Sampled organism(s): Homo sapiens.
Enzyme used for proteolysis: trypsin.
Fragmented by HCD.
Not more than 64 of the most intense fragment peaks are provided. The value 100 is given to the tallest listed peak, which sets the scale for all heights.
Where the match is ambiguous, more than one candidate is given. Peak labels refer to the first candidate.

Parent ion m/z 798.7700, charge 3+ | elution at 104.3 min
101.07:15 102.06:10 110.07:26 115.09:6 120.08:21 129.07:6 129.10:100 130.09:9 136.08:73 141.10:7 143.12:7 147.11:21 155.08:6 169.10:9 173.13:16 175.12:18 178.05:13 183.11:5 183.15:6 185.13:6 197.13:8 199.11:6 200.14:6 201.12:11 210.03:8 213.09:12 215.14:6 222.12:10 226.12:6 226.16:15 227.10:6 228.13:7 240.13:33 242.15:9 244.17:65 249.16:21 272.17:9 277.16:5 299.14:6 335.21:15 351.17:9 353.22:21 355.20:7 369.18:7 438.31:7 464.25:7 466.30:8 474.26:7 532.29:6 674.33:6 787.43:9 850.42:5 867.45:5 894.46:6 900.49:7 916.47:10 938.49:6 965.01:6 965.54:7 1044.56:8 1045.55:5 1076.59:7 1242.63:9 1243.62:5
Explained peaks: 147.11 = y1; 244.17 = y2; 474.26 = y4; 674.33 = y6; 787.43 = y7; 916.47 = y8; 1044.56 = y9; 900.49 = y15++; 965.01 = y16++; 240.13 = b2; 353.22 = b3; 466.30 = b4; 129.10 = y1-H2O; 130.09 = y1-NH3; 226.16 = y2-H2O; 355.20 = y3-H2O; 222.12 = b2-H2O; 335.21 = b3-H2O; 438.31 = a4; 101.07 = Q immonium; 102.06 = E immonium
Candidate: [-17.0265]-QKLLEKIEEKQKELAETEPK
Confidence in the match: 90%
Other possibilities: none in contention
Modified residues: cyclisation to pyroglutamate on the N-terminus | Molecular formula: C106H180N26O36 | Calculated monoisotopic mass: 2393.3054 Da | Bonds covered: 11 of 19